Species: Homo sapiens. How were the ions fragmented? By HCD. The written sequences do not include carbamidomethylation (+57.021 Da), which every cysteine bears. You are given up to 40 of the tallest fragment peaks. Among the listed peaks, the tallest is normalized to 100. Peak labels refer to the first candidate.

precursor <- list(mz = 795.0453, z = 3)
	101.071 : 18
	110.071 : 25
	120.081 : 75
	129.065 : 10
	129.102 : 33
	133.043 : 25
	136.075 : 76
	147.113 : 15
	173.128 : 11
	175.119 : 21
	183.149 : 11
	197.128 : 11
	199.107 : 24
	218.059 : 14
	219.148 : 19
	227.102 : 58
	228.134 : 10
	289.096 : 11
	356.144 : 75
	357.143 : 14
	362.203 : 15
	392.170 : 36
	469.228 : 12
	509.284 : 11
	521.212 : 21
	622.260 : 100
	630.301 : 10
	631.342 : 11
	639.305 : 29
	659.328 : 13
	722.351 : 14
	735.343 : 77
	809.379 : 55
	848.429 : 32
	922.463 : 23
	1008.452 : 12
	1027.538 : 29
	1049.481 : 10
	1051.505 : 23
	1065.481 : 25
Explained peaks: 175.12 (y1+) | 392.17 (y3+) | 521.21 (y4+) | 622.26 (y5+) | 735.34 (y6+) | 848.43 (y7+) | 1008.45 (y8+) | 1065.48 (y9+) | 659.33 (b5+) | 1027.54 (b9+) | 219.15 (a2+) | 129.07 (int. GA) | 199.11 (int. PT) | 218.06 (int. GC) | 228.13 (int. VQ) | 289.10 (int. AGC) | 101.07 (immonium Q) | 110.07 (immonium H) | 120.08 (immonium F) | 133.04 (immonium C(cam)) | 136.08 (immonium Y)
Proposed peptide: FVQFHPTGIYGAGCLITEGCR
Probability: 0.99
Mods: only the fixed ones
Formula: C106H159N29O30S2
Monoisotopic mass: 2382.1249 Da
Precursor error: -4.5 ppm
Intensity explained: 60%
Protein: Succinate dehydrogenase [ubiquinone] flavoprotein subunit, mitochondrial (SDHA, P31040)
Position in protein: 292-312
Taxon: Homo sapiens
Neutral mass: 2382.114 Da
Stretches of unproven order: F1-H5, P6-I9, Y10-A12, G19-C20